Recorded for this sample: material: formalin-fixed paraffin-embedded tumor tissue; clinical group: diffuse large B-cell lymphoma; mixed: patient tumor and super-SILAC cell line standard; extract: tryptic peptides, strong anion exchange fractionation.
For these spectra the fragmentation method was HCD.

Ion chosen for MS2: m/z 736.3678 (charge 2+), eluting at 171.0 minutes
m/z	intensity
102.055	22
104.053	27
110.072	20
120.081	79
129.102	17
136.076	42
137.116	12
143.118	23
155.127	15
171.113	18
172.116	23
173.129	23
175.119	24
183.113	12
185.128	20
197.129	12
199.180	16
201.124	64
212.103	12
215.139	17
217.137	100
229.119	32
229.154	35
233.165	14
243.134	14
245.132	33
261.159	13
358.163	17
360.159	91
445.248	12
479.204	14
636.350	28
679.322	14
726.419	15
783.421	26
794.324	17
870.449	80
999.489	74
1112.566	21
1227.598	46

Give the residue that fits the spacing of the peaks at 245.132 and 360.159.
Subtraction gives 115.027, which matches the residue mass of aspartate (D) (115.027).

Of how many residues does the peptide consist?
Its length is 12 residues.

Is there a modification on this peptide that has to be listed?
Modifications to report: none.

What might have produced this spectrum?
MLDIESFSFLNR
Confidence: 0.99

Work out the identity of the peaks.
a(2) (217.137), b(3) (360.159), y(7) (870.449), imm(F) (120.081), y(8) (999.489), LD-CO internal (201.124), y(10) (1227.598), b(2) (245.132), LD internal (229.119), y(5) (636.350), imm(M) (104.053), y(6) (783.421), y(1) (175.119), imm(E) (102.055), y(9) (1112.566), IE-CO internal (215.139), DIE internal (358.163), IE internal (243.134), FL-CO internal (233.165), FL internal (261.159)

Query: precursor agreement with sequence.
With a calculated m/z of 736.3661, the error comes to +2.3 ppm.